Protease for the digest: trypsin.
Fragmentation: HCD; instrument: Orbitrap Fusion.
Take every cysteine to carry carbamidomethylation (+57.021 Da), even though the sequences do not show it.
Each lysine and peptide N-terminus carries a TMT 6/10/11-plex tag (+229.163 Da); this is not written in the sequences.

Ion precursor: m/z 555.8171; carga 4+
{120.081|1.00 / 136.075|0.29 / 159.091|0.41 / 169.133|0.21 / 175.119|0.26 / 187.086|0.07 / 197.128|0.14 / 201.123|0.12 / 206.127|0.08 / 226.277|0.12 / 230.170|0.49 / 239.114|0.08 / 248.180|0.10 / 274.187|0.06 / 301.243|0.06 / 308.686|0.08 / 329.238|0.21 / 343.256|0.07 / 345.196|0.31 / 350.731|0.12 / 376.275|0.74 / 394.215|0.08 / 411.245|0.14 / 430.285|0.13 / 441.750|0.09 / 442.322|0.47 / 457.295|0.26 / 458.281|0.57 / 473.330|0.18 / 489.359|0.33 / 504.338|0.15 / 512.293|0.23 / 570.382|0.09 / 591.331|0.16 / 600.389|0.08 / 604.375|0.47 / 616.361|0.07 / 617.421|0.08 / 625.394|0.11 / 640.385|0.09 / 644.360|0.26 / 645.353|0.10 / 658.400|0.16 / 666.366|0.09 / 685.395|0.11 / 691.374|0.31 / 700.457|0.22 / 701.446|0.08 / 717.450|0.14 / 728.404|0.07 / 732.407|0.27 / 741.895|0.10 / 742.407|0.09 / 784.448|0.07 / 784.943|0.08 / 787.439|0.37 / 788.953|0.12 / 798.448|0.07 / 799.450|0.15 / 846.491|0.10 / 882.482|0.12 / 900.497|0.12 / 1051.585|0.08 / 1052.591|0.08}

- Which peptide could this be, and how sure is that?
  DIWLGAQRPDTLLTHVR
Confidence in the match: 99%
Alternative assignments: none

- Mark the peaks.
  159.091 is immonium W; 175.119 is y1; 206.127 is y3^2+; 230.170 is cleaved tag; 274.187 is y2; 345.196 is b1; 394.215 is y3-NH3; 411.245 is y3; 430.285 is a2; 458.281 is b2; 512.293 is y4; 616.361 is a3; 644.360 is b3; 691.374 is b10^2+; 732.407 is y13^2+; 741.895 is b11^2+; 788.953 is y14^2+; 1051.585 is y9; 1052.591 is y9 M+1

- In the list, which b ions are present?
  b1, b2, b3, b10 and b11.

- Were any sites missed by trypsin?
  No missed sites.